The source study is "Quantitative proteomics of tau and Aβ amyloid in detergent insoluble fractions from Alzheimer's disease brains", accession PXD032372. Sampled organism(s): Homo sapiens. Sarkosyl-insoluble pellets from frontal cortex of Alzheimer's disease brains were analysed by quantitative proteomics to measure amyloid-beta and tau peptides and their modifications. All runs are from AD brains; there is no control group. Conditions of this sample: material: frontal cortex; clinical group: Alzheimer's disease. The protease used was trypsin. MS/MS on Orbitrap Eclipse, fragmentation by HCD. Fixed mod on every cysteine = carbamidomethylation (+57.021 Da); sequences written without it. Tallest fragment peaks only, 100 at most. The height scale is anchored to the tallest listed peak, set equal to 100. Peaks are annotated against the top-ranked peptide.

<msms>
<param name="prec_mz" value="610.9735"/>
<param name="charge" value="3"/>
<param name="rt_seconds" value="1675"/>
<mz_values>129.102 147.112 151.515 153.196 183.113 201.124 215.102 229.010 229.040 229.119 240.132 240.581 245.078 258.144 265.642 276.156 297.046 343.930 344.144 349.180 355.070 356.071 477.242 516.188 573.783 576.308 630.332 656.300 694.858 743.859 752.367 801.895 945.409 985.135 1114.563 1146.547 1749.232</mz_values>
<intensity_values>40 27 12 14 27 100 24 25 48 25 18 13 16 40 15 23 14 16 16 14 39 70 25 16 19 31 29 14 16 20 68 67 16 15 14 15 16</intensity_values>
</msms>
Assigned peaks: 201.124 a2+, 752.367 y12++, 801.895 y13++, 129.102 y1-H2O+, 258.144 y2-H2O+, 630.332 y10++, 147.112 y1+, 229.119 b2+, 215.102 internal VD, 276.156 y2+, 743.859 y12-NH3++, 573.783 y9++, 245.078 internal DE, 694.858 y11++, 344.144 internal VDE
Hits:
* EVVDELKQQNKEDEK | 99%
Modifications: none
Formula: C76H127N21O31
Theoretical neutral mass: 1829.9007 Da
Error: -1.1 ppm
Explained intensity: 52%
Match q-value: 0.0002
From protein: EPM2A-interacting protein 1 (EPM2AIP1, Q7L775)
Position in protein: 439-453
Protein's organism: Homo sapiens
Neutral mass: 1829.899 Da